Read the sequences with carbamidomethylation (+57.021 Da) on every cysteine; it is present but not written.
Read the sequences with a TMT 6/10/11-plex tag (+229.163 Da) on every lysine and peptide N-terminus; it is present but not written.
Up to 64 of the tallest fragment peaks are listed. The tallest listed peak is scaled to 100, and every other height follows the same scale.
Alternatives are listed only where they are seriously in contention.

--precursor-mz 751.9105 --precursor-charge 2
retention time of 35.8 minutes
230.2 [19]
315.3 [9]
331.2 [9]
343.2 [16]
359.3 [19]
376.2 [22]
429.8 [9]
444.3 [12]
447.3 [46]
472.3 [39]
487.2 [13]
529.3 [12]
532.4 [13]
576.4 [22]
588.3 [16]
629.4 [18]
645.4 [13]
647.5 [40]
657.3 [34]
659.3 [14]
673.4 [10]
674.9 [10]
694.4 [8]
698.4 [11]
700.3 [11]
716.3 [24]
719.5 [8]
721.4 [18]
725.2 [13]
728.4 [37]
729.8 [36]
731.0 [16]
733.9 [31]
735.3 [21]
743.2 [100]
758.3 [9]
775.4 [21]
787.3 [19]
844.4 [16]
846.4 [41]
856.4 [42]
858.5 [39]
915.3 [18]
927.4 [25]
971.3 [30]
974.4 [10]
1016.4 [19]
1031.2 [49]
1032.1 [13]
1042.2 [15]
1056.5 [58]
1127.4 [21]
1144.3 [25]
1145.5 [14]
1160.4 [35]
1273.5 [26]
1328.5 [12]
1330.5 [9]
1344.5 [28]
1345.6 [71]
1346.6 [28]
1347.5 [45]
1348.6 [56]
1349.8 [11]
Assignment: EQTAQAIANTAR [almost certain]
Modifications: only the fixed ones
Elemental formula: C59[13C]4H108N19[15N]O22
Monoisotopic mass: 1501.8052 Da
Cleavages seen: 9 of 11
Organism: Homo sapiens
Measured neutral mass: 1501.806 Da
Stretches of unproven order: N9-A11
Labelled peaks: 331.2 a1, 487.2 b2, 532.4 y5, 588.3 b3, 645.4 y6, 659.3 b4, 716.3 y7, 743.2 prec-18(2+), 787.3 b5, 844.4 y8, 858.5 b6, 915.3 y9, 971.3 b7, 1016.4 y10, 1042.2 b8, 1127.4 y11-17, 1144.3 y11, 1328.5 b11

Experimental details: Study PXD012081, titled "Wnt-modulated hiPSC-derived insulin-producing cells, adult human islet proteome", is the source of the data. Organism of origin: Homo sapiens. Sample conditions: run type: fraction series; material: hiPSC-derived pancreatic endocrine cells and adult pancreatic islets (mixed in TMT pool); extract: basic pH reversed-phase peptide fraction. The sample was digested using trypsin. Fragmentation was carried out by CID, with Orbitrap Fusion as the instrument. MS2 resolution: low (0.5 m/z tolerance).